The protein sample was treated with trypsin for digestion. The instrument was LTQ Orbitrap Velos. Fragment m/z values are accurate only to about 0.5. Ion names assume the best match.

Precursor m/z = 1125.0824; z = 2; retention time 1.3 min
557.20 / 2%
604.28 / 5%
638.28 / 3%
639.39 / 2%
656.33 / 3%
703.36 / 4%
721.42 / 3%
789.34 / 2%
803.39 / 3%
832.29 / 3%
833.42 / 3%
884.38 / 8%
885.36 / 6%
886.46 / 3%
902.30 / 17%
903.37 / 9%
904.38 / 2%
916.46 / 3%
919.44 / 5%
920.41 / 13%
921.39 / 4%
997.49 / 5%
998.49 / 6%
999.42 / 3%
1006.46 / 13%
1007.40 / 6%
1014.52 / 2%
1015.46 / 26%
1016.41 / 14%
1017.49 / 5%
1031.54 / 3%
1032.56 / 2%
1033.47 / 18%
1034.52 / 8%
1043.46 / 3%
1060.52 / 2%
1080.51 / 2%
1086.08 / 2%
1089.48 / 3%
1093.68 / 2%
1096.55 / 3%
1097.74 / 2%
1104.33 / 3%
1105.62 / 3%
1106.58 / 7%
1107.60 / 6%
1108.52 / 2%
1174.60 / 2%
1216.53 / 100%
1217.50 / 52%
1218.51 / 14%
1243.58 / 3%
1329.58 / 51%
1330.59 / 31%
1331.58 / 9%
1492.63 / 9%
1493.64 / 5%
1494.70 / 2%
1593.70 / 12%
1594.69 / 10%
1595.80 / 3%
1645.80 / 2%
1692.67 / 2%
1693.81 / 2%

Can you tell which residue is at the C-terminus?
Arginine, written R.

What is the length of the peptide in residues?
The peptide has 20 residues.

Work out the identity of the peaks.
y5 = 604.28, y6 +V = 703.36, y7 +E = 832.29, y8 +S = 919.44, y9 +S = 1006.46, y11 +PI = 1216.53, y12 +L = 1329.58, y13 +Y = 1492.63, y14 +T = 1593.70, b5 = 557.20, b6 +V = 656.33, b8 +TY = 920.41, b9 +L = 1033.47, b11 +PI = 1243.58, b15 = 1645.80, b6-H2O = 638.28, b9-H2O = 1015.46, y8-NH3 or b8-H2O = 902.30, b8 M+1 = 921.39, y9 M+1 = 1007.40, b9 M+1 = 1034.52, y11 M+1 = 1217.50, y13 M+1 = 1493.64, y14 M+1 = 1594.69

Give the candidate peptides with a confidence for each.
TVINEVTYLPISSEVTDVNR 99%

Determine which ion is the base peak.
Assignment for m/z 1216.53: y11, i.e. the last 11 residues (PISSEVTDVNR), charge 1+.

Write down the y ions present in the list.
y5, y6, y7, y8, y9, y11, y12, y13 and y14.

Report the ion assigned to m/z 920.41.
Peak at m/z 920.41, assigned b8: the first 8 residues (TVINEVTY), charge 1+.